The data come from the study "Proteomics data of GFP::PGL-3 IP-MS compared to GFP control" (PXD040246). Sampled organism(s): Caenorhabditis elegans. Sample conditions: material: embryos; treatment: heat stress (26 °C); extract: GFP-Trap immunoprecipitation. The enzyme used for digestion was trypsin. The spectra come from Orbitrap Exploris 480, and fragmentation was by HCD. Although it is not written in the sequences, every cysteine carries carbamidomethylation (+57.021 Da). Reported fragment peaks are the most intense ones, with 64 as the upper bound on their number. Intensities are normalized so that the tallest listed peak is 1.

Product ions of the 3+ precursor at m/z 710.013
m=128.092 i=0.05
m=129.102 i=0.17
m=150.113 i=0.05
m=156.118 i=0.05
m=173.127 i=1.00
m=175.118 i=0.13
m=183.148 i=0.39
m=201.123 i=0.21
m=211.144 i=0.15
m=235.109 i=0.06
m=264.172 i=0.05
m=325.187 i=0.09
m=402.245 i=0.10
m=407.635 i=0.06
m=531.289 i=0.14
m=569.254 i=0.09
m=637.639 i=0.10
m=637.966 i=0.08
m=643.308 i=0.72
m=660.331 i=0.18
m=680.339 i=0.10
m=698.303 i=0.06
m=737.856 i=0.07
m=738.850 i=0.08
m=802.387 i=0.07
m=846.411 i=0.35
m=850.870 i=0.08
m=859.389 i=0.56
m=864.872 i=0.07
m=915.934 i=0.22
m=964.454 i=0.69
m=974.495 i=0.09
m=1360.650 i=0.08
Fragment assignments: 175.118: y1 +R, 402.245: y3 +LN, 531.289: y4 +E, 660.331: y5 +E, 846.411: y6 +W, 974.495: y7 +K, 680.339: y10(2+) +EQQ, 737.856: y11(2+) +D, 859.389: y13(2+) +NE, 915.934: y14(2+) +L, 964.454: y15(2+) +P, 201.123: b2 +TV, 643.308: y5-17, 850.870: y13-17(2+), 173.127: a2, 183.148: int. PL-28, 211.144: int. PL, 325.187: int. PLN, 569.254: int. PLNED, 698.303: int. PLNEDE
Plausible peptides:
1. TVPLNEDEQQKWEELNR | almost certain, 99%
Formula: C91H142N26O33
Bonds covered: 11 of 16
Precursor neutral mass: 2127.017 Da